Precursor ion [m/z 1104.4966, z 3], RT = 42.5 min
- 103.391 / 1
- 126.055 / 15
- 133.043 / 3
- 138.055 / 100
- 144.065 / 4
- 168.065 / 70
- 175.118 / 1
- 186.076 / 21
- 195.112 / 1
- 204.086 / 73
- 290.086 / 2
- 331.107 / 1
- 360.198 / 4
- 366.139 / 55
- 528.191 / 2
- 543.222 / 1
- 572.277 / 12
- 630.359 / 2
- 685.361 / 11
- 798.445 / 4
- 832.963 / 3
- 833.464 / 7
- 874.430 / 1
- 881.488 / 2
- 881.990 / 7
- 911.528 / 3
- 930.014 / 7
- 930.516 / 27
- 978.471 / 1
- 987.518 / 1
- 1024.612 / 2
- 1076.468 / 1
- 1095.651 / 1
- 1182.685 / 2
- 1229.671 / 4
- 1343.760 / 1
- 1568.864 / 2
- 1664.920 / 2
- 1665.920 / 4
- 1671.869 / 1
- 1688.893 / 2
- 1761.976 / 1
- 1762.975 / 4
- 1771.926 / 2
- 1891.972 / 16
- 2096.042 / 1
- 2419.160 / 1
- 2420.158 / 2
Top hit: YTGN(HexNAc4Hex5)ASALLILPDQGR
Chance of being right: 0.90
Close rivals: none
Share of listed intensity explained: 79%; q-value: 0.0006; From protein: Serine protease inhibitor A3K (Serpina3k, P07759); Protein positions: 267-282; Species: Mus musculus; Residues whose order the peaks leave open: Y1-A5, P12-D13, Q14-G15
Ions assigned: oxonium HexNAc fragment (138.055); oxonium HexNAc fragment (144.065); oxonium HexNAc-2H2O (168.065); y(1) (175.118); oxonium HexNAc-H2O (186.076); oxonium HexNAc (204.086); y(3) (360.198); oxonium HexHexNAc (366.139); oxonium Hex2HexNAc (528.191); y(5) (572.277); y(6) (685.361); y(7) (798.445); b(9)-NH3 (874.430); y(8) (911.528); b(10)-NH3 (987.518); y(9) (1024.612); y(10) (1095.651); y(11) (1182.685); Y0 (1688.893); Y1 (1891.972); Y4 (2419.160); Y4 isotope (2420.158)

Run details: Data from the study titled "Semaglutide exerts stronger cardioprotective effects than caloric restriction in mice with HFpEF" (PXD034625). The sample is from Mus musculus. Conditions of this sample: material: blood plasma. Protein cleavage by trypsin. The fragments were produced by HCD.